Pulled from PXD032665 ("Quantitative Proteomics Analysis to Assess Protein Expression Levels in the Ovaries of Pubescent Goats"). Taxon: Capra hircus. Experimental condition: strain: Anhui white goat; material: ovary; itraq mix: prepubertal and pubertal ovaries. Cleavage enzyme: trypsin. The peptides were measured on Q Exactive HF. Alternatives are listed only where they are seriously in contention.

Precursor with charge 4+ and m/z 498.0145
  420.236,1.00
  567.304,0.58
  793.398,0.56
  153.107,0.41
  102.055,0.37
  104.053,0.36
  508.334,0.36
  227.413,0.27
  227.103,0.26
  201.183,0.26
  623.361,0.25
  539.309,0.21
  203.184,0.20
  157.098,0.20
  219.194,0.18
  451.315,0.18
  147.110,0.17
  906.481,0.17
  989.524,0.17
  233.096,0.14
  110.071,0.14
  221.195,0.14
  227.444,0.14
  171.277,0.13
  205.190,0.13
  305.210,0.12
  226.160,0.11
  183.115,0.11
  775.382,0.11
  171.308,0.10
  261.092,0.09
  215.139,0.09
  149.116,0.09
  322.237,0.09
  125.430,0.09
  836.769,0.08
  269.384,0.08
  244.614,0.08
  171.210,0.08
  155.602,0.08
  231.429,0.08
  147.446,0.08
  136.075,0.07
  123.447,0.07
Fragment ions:
451.32 y(1)+
226.16 y(1)++
508.33 y(2)+
623.36 y(3)+
420.24 b(1)+
567.30 b(2)+
793.40 b(4)+
906.48 b(5)+
775.38 b(4)-H2O+
989.52 b(6)-H2O+
539.31 a(2)+
215.14 int LT
227.10 int PE
233.10 int TM
102.06 E immonium
104.05 M immonium
305.21 cleaved tag
Best match: [+304.2054]-DFPELTMEVDGK[+304.2054] [very strong]
Chemical formula: C74[13C]14H141N19[15N]2O28S
Mass error: -4.9 ppm
Matched intensity: 58%
Source protein: V-type proton ATPase catalytic subunit A (ATP6V1A, A0A452FE38)
Position in protein: 291-302
Taxon: Capra hircus
Measured neutral mass: 1988.029 Da
Stretches of unproven order: P3-E4, T6-V9